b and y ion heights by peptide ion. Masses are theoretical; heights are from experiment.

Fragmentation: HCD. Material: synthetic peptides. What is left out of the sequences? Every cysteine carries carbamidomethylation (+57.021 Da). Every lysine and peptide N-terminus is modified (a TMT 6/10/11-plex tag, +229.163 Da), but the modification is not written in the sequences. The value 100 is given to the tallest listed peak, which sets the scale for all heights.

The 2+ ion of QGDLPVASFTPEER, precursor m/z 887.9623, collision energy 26
1600.81,6 (b13)
1471.76,8 (b12)
1417.70,11 (y13)
1360.67,3 (y12)
1245.67,62 (b10)
1144.62,5 (b9)
1132.56,29 (y10)
1035.51,1 (y9)
997.55,4 (b8)
936.44,7 (y8)
910.52,8 (b7)
865.41,8 (y7)
839.48,9 (b6)
778.37,3 (y6)
740.41,2 (b5)
643.36,30 (b4)
631.30,4 (y5)
623.33,2 (y11 2+)
530.28,100 (b3)
415.25,3 (b2)
358.23,18 (b1)
304.16,23 (y2)
175.12,17 (y1)

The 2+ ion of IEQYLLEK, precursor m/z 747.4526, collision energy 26
1151.65,97 (y7)
1118.63,73 (b7)
1022.61,65 (y6)
989.59,50 (b6)
894.55,50 (y5)
876.50,64 (b5)
763.42,60 (b4)
731.49,53 (y4)
618.40,66 (y3)
600.36,53 (b3)
505.32,54 (y2)
472.30,93 (b2)
376.28,100 (y1)
343.25,84 (b1)

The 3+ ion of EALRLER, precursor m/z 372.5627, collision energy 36
699.44,3 (b4)
543.33,20 (b3)
471.28,9 (b6 2+)
430.25,83 (b2)
417.25,46 (y3)
406.76,4 (b5 2+)
379.24,35 (y6 2+)
359.21,57 (b1)
350.22,30 (b4 2+)
343.72,6 (y5 2+)
304.16,25 (y2)
287.18,2 (y4 2+)
209.13,4 (y3 2+)
175.12,100 (y1)

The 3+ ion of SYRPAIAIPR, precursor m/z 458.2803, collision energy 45
988.58,9 (b7)
917.54,17 (b6)
804.46,14 (b5)
737.47,86 (y7)
733.42,6 (b4)
640.41,39 (y6)
636.37,3 (b3)
569.38,47 (y5)
551.33,3 (b8 2+)
528.82,5 (y9 2+)
494.79,52 (b7 2+)
480.27,59 (b2)
459.27,47 (b6 2+)
456.29,91 (y4)
447.29,3 (y8 2+)
402.73,47 (b5 2+)
385.26,17 (y3)
369.24,9 (y7 2+)
367.21,3 (b4 2+)
318.69,23 (b3 2+)
317.20,80 (b1)
272.17,100 (y2)
175.12,91 (y1)

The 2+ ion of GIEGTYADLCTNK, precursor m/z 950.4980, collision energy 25
1524.72,13 (b12)
1500.72,29 (y11)
1371.68,52 (y10)
1314.66,14 (y9)
1213.61,22 (y8)
1149.60,17 (b9)
1050.55,31 (y7)
1036.51,98 (b8)
979.51,27 (y6)
921.49,29 (b7)
864.48,100 (y5)
850.45,28 (b6)
751.40,22 (y4)
687.39,25 (b5)
591.37,21 (y3)
586.34,16 (b4)
529.32,59 (b3)
490.32,17 (y2)
400.28,35 (b2)
376.28,26 (y1)
287.19,12 (b1)